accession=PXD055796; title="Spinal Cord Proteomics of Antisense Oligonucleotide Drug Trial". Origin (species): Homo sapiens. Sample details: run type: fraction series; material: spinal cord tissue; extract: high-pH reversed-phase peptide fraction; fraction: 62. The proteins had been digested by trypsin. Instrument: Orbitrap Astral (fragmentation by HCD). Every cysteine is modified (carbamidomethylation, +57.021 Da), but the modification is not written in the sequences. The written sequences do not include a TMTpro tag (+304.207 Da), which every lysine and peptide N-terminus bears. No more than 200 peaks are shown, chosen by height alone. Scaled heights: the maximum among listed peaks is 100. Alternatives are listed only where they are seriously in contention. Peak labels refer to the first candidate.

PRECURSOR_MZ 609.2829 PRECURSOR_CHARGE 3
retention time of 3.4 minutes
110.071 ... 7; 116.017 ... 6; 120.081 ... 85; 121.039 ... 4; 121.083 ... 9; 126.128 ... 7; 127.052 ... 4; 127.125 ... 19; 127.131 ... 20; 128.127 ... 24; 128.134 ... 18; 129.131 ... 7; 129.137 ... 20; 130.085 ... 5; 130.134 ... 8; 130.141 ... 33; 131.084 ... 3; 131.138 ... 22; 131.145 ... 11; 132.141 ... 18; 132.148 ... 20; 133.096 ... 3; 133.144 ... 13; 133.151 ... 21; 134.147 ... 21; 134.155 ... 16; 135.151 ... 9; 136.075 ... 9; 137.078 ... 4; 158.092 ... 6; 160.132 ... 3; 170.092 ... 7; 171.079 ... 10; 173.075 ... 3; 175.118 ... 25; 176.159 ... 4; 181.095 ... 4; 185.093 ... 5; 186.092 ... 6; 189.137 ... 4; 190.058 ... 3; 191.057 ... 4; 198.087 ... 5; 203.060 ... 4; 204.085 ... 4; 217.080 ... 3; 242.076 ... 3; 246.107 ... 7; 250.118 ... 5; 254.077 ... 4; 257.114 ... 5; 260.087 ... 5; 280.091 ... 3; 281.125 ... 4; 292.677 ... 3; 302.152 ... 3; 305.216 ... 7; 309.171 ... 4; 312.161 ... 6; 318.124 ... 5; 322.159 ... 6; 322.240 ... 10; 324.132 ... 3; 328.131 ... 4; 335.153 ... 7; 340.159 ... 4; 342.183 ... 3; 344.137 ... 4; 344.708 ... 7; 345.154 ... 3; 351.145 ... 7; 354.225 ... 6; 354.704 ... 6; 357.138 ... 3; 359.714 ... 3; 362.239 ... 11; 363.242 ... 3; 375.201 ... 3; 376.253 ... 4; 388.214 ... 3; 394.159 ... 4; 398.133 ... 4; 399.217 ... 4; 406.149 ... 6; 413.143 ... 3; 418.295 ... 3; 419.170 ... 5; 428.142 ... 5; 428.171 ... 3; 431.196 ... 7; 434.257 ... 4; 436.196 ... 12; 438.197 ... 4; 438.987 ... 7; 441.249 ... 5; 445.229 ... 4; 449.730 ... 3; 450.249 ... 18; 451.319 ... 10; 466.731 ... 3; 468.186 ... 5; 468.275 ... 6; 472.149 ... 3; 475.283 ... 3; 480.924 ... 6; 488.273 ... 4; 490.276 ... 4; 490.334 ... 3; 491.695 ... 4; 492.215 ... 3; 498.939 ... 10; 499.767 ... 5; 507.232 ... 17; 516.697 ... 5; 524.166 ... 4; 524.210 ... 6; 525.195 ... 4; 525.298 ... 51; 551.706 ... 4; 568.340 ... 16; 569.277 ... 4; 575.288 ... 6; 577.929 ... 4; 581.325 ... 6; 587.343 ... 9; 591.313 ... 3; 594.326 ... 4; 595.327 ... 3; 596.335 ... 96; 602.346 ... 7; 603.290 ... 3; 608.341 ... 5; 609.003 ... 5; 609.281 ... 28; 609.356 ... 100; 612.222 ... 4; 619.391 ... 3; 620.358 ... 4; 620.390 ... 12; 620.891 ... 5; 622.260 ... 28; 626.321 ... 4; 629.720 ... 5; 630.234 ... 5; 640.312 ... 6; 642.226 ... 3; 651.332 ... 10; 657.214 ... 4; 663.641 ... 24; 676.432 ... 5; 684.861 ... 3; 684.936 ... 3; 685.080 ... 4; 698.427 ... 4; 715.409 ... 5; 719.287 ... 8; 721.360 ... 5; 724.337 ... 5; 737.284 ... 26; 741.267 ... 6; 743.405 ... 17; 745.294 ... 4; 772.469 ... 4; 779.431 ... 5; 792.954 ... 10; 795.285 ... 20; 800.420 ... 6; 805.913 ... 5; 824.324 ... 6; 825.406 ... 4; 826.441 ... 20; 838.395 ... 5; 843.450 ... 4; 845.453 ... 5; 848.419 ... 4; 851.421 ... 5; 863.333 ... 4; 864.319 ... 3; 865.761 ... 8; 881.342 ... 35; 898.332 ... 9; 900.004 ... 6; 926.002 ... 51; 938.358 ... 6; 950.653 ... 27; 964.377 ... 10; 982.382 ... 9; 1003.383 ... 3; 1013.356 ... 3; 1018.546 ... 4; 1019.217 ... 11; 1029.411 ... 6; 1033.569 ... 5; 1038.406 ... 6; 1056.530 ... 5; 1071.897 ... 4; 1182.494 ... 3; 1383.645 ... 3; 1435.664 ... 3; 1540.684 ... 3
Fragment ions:
m/z 120.081: F immonium
m/z 121.083: F immonium 13C
m/z 126.128: reporter
m/z 127.125: reporter
m/z 127.131: reporter
m/z 128.127: reporter
m/z 128.134: reporter
m/z 129.131: reporter
m/z 129.137: reporter
m/z 130.134: reporter
m/z 130.141: reporter
m/z 131.138: reporter
m/z 131.145: reporter
m/z 132.141: reporter
m/z 132.148: reporter
m/z 133.144: reporter
m/z 133.151: reporter
m/z 134.147: reporter
m/z 134.155: reporter
m/z 135.151: reporter
m/z 136.075: Y immonium
m/z 158.092: y1-NH3
m/z 175.118: y1
m/z 242.076: GSD-H2O internal
m/z 246.107: TGS internal
m/z 260.087: GSD internal
m/z 305.216: cleaved tag
m/z 318.124: y2-NH3
m/z 335.153: y2
m/z 362.239: b1
m/z 363.242: b1 13C
m/z 419.170: y3-NH3
m/z 436.196: y3
m/z 491.695: y9++
m/z 507.232: y4
m/z 525.298: b2
m/z 568.340: a3
m/z 596.335: b3
m/z 603.290: prec-H2O+++
m/z 609.281: prec+++
m/z 622.260: y5
m/z 715.409: a4
m/z 719.287: y6-H2O
m/z 737.284: y6
m/z 743.405: b4
m/z 824.324: y7
m/z 826.441: b5-H2O
m/z 863.333: y8-H2O
m/z 864.319: y8-NH3
m/z 881.342: y8
m/z 964.377: y9-H2O
m/z 982.382: y9
Peptide call: GYAFTTGSDDATCR
Match confidence: 99%
Close rivals: none
Modified residues: only the fixed ones
Formula: C70[13C]7H117N19[15N]2O28S
Theoretical neutral mass: 1824.8273 Da
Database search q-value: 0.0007
Protein: Guanine nucleotide-binding protein G(I)/G(S)/G(T) subunit beta-2 (GNB2, P62879)
Taxon: Homo sapiens
Measured neutral mass: 1824.827 Da
Order not fixed by the main ion series: none